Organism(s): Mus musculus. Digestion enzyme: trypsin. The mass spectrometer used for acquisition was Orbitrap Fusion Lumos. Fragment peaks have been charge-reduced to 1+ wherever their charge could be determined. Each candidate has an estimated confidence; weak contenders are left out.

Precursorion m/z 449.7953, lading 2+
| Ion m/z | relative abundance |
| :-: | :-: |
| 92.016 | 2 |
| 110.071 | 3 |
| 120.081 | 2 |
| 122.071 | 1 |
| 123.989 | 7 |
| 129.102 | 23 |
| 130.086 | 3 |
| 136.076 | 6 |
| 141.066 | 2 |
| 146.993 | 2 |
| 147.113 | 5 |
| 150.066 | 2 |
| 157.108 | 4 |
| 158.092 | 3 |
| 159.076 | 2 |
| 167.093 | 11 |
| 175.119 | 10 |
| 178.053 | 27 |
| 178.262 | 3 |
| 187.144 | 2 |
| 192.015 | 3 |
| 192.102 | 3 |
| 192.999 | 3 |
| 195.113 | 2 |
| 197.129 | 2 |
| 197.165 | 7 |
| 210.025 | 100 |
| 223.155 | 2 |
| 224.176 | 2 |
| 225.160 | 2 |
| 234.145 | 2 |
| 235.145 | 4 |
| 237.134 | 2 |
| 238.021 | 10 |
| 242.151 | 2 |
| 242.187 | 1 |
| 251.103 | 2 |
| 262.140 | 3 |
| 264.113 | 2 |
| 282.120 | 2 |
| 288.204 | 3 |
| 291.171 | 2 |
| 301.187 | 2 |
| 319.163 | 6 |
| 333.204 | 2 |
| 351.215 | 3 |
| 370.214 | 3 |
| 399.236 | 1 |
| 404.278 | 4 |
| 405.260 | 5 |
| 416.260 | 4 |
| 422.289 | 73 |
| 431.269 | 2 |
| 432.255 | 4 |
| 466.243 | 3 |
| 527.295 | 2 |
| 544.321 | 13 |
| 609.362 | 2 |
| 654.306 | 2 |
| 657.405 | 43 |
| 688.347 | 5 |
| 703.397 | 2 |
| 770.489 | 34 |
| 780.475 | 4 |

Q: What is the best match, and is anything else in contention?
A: KLIQQLR - highly likely, 95%

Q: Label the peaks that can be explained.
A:
157.108: y_1-H2O
158.092: y_1-NH3
175.119: y_1
224.176: b_2-H2O
225.160: b_2-NH3
242.187: b_2
288.204: y_2
399.236: y_3-NH3
416.260: y_3
527.295: y_4-NH3
544.321: y_4
657.405: y_5
770.489: y_6

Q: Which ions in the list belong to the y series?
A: y1, y2, y3, y4, y5 and y6.

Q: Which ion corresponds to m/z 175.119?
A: The annotation at m/z 175.119 is y_1, which stands for the last residue (R), charge 1+.

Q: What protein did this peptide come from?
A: RNA cytidine acetyltransferase (Nat10, Q8K224), residues 426 to 432 (shared; other genes: 4).

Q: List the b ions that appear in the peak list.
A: b2.